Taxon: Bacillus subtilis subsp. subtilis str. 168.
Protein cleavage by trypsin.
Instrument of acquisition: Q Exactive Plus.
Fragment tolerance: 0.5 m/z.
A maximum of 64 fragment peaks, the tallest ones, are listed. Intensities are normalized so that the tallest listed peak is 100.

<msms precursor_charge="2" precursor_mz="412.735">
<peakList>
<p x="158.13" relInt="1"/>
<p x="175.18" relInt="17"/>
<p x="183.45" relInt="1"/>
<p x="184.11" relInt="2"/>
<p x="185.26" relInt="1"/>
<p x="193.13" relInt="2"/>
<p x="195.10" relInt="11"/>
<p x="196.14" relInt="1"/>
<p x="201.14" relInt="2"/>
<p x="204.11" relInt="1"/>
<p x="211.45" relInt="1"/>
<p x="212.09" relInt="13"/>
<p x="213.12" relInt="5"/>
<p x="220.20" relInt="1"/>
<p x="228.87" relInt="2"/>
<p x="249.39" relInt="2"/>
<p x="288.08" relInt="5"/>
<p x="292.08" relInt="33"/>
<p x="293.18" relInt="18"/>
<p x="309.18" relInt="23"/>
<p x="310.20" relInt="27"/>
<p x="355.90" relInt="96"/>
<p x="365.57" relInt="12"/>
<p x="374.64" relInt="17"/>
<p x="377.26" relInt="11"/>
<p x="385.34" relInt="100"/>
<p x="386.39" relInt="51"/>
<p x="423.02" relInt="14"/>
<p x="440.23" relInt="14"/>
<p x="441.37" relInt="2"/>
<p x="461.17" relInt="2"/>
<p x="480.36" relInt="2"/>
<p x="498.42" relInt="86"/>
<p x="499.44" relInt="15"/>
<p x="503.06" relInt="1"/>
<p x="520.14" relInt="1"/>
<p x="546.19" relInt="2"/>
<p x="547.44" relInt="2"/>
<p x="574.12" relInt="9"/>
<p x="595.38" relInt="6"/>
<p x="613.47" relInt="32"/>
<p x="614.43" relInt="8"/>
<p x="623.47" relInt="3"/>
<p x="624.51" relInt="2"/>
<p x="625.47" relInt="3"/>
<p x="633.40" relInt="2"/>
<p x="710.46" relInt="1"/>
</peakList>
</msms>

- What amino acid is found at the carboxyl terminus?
  R, arginine.

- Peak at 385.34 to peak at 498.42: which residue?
  The step is 113.08; leucine or isoleucine (L/I) has residue mass 113.08 and matches it.

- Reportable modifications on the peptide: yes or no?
  Modifications to report: none.

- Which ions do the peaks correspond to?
  175.18 y(1) +R, 385.34 y(3) +PL, 498.42 y(4) +I, 613.47 y(5) +D, 355.90 y(6)(2+) +P, 212.09 b(2) +NP, 440.23 b(4) +DI, 595.38 y(5)-18, 195.10 b(2)-17, 309.18 b(3)-18, 310.20 b(3)-17, 441.37 b(4) isotope, 499.44 y(4) isotope, 614.43 y(5) isotope

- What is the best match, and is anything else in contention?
  - NPDIPLR [very high]

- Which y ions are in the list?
  y1, y3, y4, y5 and y6.

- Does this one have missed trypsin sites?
  No site was missed.

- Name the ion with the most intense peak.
  The peak at m/z 385.34 comes from y(3), that is, the last 3 residues (PLR), charge 1+.

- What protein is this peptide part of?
  Probable tRNA sulfurtransferase (thiI, O34595), residues 145 to 151.